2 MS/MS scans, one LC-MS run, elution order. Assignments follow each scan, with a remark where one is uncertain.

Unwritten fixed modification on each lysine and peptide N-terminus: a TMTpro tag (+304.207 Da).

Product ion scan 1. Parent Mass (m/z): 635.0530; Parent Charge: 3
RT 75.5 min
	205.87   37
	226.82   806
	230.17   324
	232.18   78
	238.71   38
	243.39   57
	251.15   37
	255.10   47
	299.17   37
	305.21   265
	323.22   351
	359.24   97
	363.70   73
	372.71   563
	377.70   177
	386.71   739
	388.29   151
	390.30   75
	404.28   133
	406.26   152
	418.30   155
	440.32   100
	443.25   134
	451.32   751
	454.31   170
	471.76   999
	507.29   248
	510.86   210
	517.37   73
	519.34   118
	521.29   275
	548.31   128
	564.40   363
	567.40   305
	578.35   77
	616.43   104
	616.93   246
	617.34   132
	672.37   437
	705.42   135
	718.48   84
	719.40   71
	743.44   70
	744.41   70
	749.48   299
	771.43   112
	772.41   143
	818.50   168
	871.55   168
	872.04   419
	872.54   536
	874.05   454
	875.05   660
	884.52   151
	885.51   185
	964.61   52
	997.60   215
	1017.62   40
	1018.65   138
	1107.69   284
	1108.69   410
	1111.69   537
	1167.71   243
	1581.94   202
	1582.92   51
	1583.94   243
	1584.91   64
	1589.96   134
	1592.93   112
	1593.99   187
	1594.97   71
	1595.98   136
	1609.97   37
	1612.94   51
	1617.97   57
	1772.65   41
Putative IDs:
1. GWSHIGVINALK (prob. 80%)
Neutral mass: 1902.137 Da
Peaks accounted for: 471.76 [b_6++], 451.32 [y_1], 386.71 [b_4++], 564.40 [y_2], 749.48 [y_4], 521.29 [b_7++], 305.21 [cleaved tag], 377.70 [b_4-H2O++], 772.41 [b_4], 1018.65 [y_7], 443.25 [b_5++], 617.34 [b_3-H2O], 548.31 [b_2], 744.41 [a_4], 299.17 [int INA]

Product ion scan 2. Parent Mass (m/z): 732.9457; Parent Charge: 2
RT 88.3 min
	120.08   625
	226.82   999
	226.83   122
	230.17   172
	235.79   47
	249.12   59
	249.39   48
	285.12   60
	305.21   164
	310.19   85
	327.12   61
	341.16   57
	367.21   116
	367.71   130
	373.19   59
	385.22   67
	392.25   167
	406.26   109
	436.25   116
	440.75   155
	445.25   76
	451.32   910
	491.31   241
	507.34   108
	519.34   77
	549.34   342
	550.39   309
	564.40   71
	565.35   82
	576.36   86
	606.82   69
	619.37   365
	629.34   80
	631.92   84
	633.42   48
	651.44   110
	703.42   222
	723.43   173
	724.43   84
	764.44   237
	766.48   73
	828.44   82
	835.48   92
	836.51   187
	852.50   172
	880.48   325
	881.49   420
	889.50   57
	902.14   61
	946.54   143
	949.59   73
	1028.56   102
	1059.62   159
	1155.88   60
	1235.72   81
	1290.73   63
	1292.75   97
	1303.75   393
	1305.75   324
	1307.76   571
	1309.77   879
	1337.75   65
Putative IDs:
1. TLGFLLNNLR (prob. 85%)
Mods: only the fixed ones
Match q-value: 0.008
Neutral mass: 1463.877 Da
Peaks accounted for: 120.08 [imm(F)], 836.51 [b_5], 723.43 [b_4], 305.21 [cleaved tag], 1059.62 [y_9], 946.54 [y_8], 406.26 [b_1], 576.36 [b_3], 724.43 [precursor-NH3++], 519.34 [b_2], 949.59 [b_6], 385.22 [y_3-NH3]
Further peaks fit a co-eluting peptide: SVQNFFTTLSNTVK (3+, m/z 732.08): 451.32 [y_1], 491.31 [b_2], 550.39 [y_2], 619.37 [b_3], 651.44 [y_3], 852.50 [y_5], 880.48 [b_5]

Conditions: Protein digestion was performed with trypsin. Analysis was carried out on Orbitrap Fusion Lumos.